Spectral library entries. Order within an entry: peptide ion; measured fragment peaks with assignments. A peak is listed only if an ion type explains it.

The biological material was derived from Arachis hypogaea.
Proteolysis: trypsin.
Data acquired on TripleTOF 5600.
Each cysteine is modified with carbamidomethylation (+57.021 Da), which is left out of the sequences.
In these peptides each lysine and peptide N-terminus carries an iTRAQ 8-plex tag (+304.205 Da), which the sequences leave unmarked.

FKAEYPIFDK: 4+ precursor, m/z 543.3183
136.077 579 <Imm-Y>
451.316 999 <y(1)>
452.275 97 <b(1)>
478.310 125 <b(3)^2+>
548.333 108 <y(2)-18>
566.338 228 <y(2)>
624.355 280 <b(5)^2+>
713.409 146 <y(3)>
729.426 86 <b(7)^2+>
884.573 221 <b(2)>
1084.644 628 <b(4)>
Estimated probability: 99%

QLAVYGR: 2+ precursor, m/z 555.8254
136.077 62 <Imm-Y>
175.120 92 <y(1)>
215.118 25 <y(2)-17>
378.177 44 <y(3)-17>
395.199 28 <y(3)>
433.265 41 <b(1)>
494.266 25 <y(4)>
518.364 22 <a(2)>
546.348 69 <b(2)>
547.323 34 <prec-17^2+>
565.316 61 <y(5)>
617.387 76 <b(3)>
678.388 143 <y(6)>
716.460 41 <b(4)>
1110.651 999 <prec>
Estimated probability: 95%